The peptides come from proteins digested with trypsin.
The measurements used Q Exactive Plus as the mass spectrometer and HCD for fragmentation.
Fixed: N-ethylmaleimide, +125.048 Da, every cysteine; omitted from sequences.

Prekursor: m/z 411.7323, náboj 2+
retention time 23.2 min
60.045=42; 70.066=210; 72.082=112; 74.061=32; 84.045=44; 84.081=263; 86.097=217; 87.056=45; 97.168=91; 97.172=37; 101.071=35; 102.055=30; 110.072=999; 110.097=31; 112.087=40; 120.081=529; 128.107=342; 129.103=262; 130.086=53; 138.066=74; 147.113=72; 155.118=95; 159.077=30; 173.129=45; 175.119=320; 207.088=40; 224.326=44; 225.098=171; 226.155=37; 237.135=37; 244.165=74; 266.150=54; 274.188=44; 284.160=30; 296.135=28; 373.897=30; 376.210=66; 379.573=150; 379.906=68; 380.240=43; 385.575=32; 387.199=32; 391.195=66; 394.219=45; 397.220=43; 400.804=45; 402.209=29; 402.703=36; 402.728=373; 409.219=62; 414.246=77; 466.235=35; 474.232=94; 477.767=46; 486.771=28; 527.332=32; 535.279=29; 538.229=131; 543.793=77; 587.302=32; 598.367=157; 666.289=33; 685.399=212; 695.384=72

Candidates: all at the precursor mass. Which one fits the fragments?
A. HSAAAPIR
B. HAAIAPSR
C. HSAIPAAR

Candidate C, HSAIPAAR. The b and y ions that match come to 6 for A, 2 for B and 8 for C.

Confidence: almost certain
Fragment ions: {"60.05": "immonium S", "70.07": "immonium P", "86.10": "immonium L/I", "110.07": "immonium H", "112.09": "immonium R-NH3", "159.08": "internal SA", "175.12": "y1", "207.09": "b2-H2O", "225.10": "b2", "296.14": "b3", "397.22": "y4-NH3", "402.73": "precursor-H2O++", "409.22": "b4", "414.25": "y4", "527.33": "y5", "598.37": "y6", "685.40": "y7"}